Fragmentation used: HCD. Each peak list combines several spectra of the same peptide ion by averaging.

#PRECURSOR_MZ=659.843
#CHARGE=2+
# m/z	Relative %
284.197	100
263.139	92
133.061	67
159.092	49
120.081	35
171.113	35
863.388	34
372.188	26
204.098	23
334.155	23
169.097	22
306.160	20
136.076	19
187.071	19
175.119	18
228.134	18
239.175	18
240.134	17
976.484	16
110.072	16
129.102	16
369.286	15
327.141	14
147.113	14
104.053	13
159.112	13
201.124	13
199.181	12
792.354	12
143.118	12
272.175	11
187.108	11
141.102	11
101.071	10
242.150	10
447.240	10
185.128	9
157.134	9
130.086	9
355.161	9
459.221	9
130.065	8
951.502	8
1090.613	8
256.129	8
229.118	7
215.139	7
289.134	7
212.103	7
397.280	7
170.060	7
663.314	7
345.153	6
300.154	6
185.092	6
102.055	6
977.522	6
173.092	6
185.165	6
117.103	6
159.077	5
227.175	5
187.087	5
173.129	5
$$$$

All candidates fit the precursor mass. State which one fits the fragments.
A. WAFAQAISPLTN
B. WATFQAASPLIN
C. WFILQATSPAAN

Option C: WFILQATSPAAN. The b and y ions that match come to 1 for A, 2 for B and 6 for C.

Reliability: 99%
Fragment annotation: 101.071 (immonium Q); 120.081 (immonium F); 133.061 (y1); 159.092 (immonium W); 187.071 (y2-NH3); 204.098 (y2); 240.134 (internal-PAA); 256.129 (internal-SPA); 306.160 (a2); 334.155 (b2); 355.161 (y4-NH3); 372.188 (y4); 447.240 (b3); 459.221 (y5)